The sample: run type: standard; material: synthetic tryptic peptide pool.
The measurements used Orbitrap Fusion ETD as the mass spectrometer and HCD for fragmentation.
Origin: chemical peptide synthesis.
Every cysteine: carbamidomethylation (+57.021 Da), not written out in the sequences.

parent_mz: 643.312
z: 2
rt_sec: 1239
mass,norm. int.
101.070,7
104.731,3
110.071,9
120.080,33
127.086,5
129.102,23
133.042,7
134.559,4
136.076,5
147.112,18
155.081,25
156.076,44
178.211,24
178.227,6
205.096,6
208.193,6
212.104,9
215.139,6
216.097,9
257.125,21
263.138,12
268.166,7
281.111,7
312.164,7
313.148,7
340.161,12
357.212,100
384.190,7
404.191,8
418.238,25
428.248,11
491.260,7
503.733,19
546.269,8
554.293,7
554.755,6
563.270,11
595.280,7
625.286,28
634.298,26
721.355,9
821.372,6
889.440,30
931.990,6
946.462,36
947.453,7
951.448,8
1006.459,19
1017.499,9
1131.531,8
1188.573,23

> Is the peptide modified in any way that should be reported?
Nope.

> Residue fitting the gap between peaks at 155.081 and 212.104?
The interval measures 57.023 and matches glycine (G), residue mass 57.021.

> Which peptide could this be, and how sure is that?
PGGGAGPATEACLK
Confidence in the match: 0.99

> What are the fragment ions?
127.086: a2 | 129.102: y1-H2O | 133.042: immonium C(cam) | 147.112: y1 | 155.081: b2 | 212.104: b3 | 312.164: a5 | 340.161: b5 | 491.260: y4 | 634.298: p-H2O++ | 721.355: y6 | 889.440: y8 | 946.462: y9 | 947.453: y9 isotope | 1017.499: y10 | 1131.531: y12 | 1188.573: y13

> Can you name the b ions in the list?
b2, b3 and b5.